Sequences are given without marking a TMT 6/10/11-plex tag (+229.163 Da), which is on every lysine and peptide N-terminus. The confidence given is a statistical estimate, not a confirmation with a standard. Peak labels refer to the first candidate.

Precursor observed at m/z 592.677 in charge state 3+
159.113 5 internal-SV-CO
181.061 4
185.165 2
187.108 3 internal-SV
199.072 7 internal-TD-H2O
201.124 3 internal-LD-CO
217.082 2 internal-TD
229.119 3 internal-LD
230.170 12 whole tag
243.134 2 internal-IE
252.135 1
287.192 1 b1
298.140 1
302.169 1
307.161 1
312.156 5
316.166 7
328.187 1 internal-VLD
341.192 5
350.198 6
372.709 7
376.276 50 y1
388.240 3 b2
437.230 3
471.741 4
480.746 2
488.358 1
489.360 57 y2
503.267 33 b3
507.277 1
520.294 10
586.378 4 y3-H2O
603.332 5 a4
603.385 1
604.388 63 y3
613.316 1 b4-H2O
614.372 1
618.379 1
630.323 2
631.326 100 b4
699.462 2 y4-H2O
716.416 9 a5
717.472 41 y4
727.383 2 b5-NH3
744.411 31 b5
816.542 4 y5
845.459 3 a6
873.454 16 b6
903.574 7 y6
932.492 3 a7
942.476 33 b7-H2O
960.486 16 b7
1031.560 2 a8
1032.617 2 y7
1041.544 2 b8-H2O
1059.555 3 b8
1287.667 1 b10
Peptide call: GTDQIESVLDIK
Posterior probability: 0.99
Theoretical neutral mass: 1775.0082 Da | Explained intensity: 89% | Bond coverage: 11 of 11 | From protein: Protein Obscurin (Obsc, A8DYP0)

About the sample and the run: Organism(s): Drosophila melanogaster. Conditions of this sample: run type: fraction series; strain: w1118; material: thorax (skeletal muscle), male; mixed conditions: age 1 week and 8 weeks; fraction: 13. Protease: trypsin. Mass spectrometer: Orbitrap Fusion. Fragmentation method: HCD.